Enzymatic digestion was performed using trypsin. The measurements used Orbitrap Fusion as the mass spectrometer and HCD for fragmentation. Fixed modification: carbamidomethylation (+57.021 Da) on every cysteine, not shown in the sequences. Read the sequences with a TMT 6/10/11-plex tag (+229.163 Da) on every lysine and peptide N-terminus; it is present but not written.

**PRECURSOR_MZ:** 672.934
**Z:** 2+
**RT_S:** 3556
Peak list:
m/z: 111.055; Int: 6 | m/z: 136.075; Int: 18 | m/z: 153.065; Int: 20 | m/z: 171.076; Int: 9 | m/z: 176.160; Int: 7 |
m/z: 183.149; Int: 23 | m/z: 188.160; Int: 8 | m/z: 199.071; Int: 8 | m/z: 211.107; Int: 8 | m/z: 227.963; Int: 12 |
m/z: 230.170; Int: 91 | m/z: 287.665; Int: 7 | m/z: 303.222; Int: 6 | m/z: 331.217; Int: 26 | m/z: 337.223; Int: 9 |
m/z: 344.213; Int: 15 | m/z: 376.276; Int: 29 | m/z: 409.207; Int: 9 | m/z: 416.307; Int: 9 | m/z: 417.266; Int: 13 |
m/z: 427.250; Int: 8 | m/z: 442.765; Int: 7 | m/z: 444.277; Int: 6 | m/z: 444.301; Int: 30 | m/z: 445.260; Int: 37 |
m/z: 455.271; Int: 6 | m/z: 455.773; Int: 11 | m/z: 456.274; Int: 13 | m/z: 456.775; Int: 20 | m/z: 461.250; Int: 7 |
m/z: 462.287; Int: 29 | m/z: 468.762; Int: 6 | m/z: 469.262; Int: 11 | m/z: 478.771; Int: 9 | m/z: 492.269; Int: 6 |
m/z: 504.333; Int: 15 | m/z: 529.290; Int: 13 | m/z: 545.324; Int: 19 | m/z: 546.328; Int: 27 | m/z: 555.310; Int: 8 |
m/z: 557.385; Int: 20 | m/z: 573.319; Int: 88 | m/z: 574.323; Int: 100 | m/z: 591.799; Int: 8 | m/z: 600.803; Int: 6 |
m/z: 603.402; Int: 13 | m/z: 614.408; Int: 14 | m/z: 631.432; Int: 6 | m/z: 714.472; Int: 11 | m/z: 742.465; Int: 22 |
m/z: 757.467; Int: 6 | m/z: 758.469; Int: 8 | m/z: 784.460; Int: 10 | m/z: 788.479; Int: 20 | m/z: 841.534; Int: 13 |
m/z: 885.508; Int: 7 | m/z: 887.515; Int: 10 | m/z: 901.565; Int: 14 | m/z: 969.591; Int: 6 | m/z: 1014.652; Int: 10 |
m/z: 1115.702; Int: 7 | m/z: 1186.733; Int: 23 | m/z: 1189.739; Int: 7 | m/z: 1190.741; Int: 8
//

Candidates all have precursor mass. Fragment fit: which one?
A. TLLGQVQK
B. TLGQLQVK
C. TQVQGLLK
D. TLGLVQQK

The answer is A. Count the b and y ions that match: 13 for A, 8 for B, 4 for C and 9 for D.

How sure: 99%
Peak labels: tag ion (230.170); a1 (303.222); b1 (331.217); y1 (376.276); a2 (416.307); b2 (444.301); y2 (504.333); b3 (557.385); y3 (603.402); b4 (614.408); a5 (714.472); b5 (742.465); y5 (788.479); b6 (841.534); y6 (901.565); b7 (969.591); y7 (1014.652)